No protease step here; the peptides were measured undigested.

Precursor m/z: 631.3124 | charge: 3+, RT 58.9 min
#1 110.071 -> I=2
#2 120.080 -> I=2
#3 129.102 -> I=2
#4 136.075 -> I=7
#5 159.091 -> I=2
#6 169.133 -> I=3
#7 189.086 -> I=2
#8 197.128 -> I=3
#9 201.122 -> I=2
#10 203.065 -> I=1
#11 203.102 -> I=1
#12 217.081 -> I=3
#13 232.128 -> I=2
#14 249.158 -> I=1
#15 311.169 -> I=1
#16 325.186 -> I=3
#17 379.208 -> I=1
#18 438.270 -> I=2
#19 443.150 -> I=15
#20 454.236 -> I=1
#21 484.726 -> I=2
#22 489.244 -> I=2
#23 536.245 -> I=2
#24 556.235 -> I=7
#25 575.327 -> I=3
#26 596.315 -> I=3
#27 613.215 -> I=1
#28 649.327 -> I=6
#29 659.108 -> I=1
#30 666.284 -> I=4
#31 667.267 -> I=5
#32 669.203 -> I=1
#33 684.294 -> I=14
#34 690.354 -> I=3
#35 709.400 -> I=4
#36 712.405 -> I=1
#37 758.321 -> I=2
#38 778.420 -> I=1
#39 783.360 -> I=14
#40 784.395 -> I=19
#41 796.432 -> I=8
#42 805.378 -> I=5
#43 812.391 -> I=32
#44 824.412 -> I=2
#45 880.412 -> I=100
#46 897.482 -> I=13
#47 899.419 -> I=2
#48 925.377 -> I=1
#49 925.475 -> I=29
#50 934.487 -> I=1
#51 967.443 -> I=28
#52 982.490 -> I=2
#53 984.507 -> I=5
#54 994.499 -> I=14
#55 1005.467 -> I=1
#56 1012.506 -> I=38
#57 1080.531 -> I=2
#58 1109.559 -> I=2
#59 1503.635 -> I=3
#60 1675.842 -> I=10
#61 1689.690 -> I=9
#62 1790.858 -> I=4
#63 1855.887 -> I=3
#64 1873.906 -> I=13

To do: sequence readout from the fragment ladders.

The neutral mass is 1890.915 Da for the 3+ precursor at m/z 631.3124.

y series, reading in from the C-terminus, initial value water plus a proton (19.018):
y? 443.150: +424.132 = residues not identified by this step
y? 556.235: +113.085 = L/I
y? 684.294: +128.059 = Q
y? 783.360: +99.066 = V
y? 880.412: +97.052 = P
y? 967.443: +87.031 = S
y? 1080.531: +113.088 = L/I
y? 1675.842: +595.311 = residues not identified by this step
y? 1790.858: +115.016 = D
Whole peptide (MH+) minus the last y ion: 101.06 = T

From a start of one proton (1.007), the b ions read from the N-terminal end:
b2 217.081: +216.074 = a gap (could be C + L/I, or D + T, or E + S, in either order)
b4 536.245: +319.164 = a gap (could be R + Y, in either order)
b5 649.327: +113.082 = L/I
b6 812.391: +163.064 = Y
b7 925.475: +113.084 = L/I
b8 1012.506: +87.031 = S
b9 1109.559: +97.053 = P

So far the sequence reads TD<319.164>LYLSPVQL<424.132>, with masses in place of the unread parts. Leu and Ile weigh the same, so both are written L.

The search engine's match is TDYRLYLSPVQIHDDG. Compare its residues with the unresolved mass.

319.164 = YR (calculated 319.164)
424.132 = HDDG (calculated 424.134)
Calculated mass 1890.911 Da; observed 1890.915 Da.

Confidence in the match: secure
Fragment matches: y8 880.412 | b8 1012.506 | b6 812.391 | b7 925.475 | y9 967.443 | a6 784.395 | y4 443.150 | y6 684.294 | y7 783.360 | b8-H2O 994.499 | a7 897.482 | y14 1675.842 | imm(Y) 136.075 | y5 556.235 | b5 649.327 | a8 984.507 | y6-NH3 667.267 | y15 1790.858 | y6-H2O 666.284 | b2 217.081 | internal PV-CO 169.133 | internal PVQIH 575.327 | internal PVQIHD 690.354 | internal PVQ 325.186 | internal YRLY 596.315 | internal PV 197.128 | b9 1109.559 | a2 189.086 | imm(H) 110.071 | b4 536.245 | y10 1080.531 | internal LS 201.122 | internal PVQI 438.270 | internal QIH 379.208 | b7-H2O++ 454.236